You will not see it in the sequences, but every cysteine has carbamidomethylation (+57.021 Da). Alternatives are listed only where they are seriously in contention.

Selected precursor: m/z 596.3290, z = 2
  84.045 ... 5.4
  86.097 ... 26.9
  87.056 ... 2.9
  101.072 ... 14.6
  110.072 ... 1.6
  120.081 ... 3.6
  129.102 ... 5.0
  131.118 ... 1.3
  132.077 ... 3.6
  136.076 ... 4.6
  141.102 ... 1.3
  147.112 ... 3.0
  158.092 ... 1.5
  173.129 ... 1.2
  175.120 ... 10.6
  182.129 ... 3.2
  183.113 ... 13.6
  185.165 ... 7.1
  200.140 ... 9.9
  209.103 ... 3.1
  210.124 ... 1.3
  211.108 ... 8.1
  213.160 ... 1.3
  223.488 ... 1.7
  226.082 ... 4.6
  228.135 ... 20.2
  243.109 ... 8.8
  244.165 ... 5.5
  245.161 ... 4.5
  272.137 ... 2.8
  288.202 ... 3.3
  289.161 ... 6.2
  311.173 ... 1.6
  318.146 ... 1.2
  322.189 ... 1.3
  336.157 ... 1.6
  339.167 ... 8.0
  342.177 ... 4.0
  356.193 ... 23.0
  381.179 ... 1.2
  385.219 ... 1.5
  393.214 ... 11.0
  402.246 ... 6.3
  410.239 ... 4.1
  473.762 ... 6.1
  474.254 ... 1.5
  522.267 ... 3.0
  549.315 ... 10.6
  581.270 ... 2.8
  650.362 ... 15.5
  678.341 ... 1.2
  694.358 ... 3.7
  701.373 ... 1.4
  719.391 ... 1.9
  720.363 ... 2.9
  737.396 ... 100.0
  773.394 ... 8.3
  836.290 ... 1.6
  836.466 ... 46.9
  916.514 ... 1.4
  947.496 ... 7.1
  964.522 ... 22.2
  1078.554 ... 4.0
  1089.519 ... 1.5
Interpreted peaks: {"y6": 737.396, "y7": 836.466, "imm L/I": 86.097, "b3": 356.193, "y8": 964.522, "b2": 228.135, "y5": 650.362, "imm Q": 101.072, "y1": 175.120, "y4": 549.315, "a2": 200.140, "int(NQ)": 243.109, "b2-17": 211.108, "b3-17": 339.167, "y8-17": 947.496, "y3": 402.246, "y2": 289.161, "y8-18(2+)": 473.762, "imm Q-17": 84.045, "y9": 1078.554, "int(NQV)": 342.177, "imm F": 120.081, "y6-17": 720.363, "imm N": 87.056, "y2-17": 272.137, "y6-18": 719.391, "int(STF)": 336.157, "y1-17": 158.092, "y8-17(2+)": 474.254, "y3-17": 385.219, "b2-18": 210.124, "int(STF-18)": 318.146}
ID: LNQVSTFINR
How sure: secure, 99%
Monoisotopic mass: 1190.6408 Da; Bonds covered: 9 of 9; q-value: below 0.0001; Protein: Cytochrome c oxidase subunit 2 (cox2, Q0QJP0); Protein positions: 201-210; Protein's organism: Verticillium dahliae

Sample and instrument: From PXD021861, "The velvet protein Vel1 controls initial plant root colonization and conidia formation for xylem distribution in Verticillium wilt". The sample was taken from Verticillium dahliae JR2. The sample: strain: JR2; material: mycelium; medium: potato dextrose medium; time: 72 h growth; extract: GFP-Trap affinity pull-down. Digestion enzyme: trypsin. Measured on Q Exactive HF. Where isotope peaks gave a fragment's charge, it was converted to its singly charged m/z.